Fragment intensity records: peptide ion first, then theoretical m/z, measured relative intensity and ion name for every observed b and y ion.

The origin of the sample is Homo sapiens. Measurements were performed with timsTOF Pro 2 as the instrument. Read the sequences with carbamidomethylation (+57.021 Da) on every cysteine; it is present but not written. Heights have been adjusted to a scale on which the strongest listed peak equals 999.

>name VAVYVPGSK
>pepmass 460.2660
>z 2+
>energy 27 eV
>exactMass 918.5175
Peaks
388.2191  880 y4, 487.2875  673 y5
650.3508  999 y6, 749.4192  787 y7
820.4564  523 y8

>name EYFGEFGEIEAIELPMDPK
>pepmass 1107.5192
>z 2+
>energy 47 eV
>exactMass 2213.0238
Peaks
293.1132  365 b2, 359.1925  459 y3
440.1816  447 b3, 587.2858  501 y5
626.2457  529 b5, 700.3698  260 y6
773.3141  809 b6, 829.4124  999 y7
830.3356  696 b7, 942.4965  190 y8
959.3781  599 b8, 1013.5336  330 y9
1072.4622  210 b9, 1142.5762  393 y10
1201.5048  229 b10, 1255.6603  400 y11
1272.5419  467 b11, 1384.7029  291 y12
1385.6260  330 b12, 1441.7244  39 y13
1588.7927  393 y14, 1627.7527  175 b14

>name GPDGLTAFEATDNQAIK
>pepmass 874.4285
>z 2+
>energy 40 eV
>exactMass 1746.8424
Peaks
270.1085  533 b3, 327.1299  292 b4
440.2140  628 b5, 541.2617  239 b6
573.3355  248 y5, 612.2988  999 b7
688.3624  357 y6, 759.3672  755 b8
789.4101  342 y7, 860.4472  931 y8
888.4098  180 b9, 959.4469  256 b10
989.4898  622 y9, 1060.4946  218 b11
1136.5582  469 y10, 1175.5215  230 b12
1207.5953  315 y11, 1308.6431  495 y12
1417.6230  209 b14, 1421.7271  168 y13
1478.7485  239 y14, 1488.6602  392 b15
1601.7441  215 b16

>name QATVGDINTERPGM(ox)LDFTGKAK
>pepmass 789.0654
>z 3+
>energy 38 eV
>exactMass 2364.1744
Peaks
301.1506  473 b3, 400.2191  999 b4
403.2664  400 y4, 542.2788  794 y10(2+)
572.2675  44 b6, 651.3824  487 y6
668.8557  663 y12(2+), 670.3337  317 b13(2+)
733.3770  639 y13(2+), 766.4094  629 y7
783.9009  482 y14(2+), 840.9223  429 y15(2+)
897.4644  497 y16(2+), 954.9778  419 y17(2+)
983.4886  468 y18(2+), 1033.0228  439 y19(2+)
1074.5232  97 b20(2+), 1083.5466  356 y20(2+)
1083.5503  507 y10, 1180.6030  185 y11

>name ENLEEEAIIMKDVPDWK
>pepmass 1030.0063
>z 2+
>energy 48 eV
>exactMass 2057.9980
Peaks
545.2719  500 y4, 615.2620  992 b5
644.3402  999 y5, 744.3046  404 b6
1131.5867  793 y9, 1514.7407  955 b13

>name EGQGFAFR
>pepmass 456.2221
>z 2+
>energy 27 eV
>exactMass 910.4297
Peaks
393.2245  68 y3, 540.2929  904 y4
597.3143  625 y5, 725.3729  999 y6
782.3944  741 y7

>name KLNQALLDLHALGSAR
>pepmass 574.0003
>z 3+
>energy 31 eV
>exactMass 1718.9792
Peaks
242.1863  45 b2, 333.1881  51 y3
356.1985  132 y7(2+), 356.2292  67 b3
390.2096  150 y4, 391.2502  61 b7(2+)
412.7405  222 y8(2+), 448.7636  54 b8(2+)
470.2540  120 y9(2+), 484.2878  77 b4
503.2936  194 y5, 505.3057  81 b9(2+)
526.7960  96 y10(2+), 555.3250  38 b5
573.8351  22 b10(2+), 574.3307  999 y6
583.3380  145 y11(2+), 609.3537  172 b11(2+)
618.8566  71 y12(2+), 665.8957  45 b12(2+)
668.4090  81 b6, 682.8859  67 y13(2+)
694.4064  75 b13(2+), 711.3896  214 y7
739.9073  113 y14(2+), 773.4410  44 b15(2+)
781.4930  42 b7, 796.4493  108 y15(2+)
824.4737  60 y8, 896.5200  222 b8
939.5007  93 y9, 1009.6041  110 b9
1052.5847  34 y10, 1146.6630  34 b10
1165.6688  23 y11, 1236.7059  27 y12

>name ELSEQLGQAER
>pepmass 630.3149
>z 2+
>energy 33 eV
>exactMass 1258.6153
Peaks
375.1987  638 y3, 560.2787  999 y5
587.2672  217 b5, 673.3628  936 y6
700.3512  344 b6, 801.4213  552 y7
930.4639  375 y8, 956.4683  140 b9
1017.4960  723 y9

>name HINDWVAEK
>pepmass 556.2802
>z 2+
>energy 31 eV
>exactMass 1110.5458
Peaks
251.1503  488 b2, 480.2201  999 b4
632.3402  627 y5, 666.2994  566 b5
747.3672  394 y6, 765.3679  450 b6
836.4050  882 b7, 861.4101  588 y7
965.4476  355 b8, 974.4942  522 y8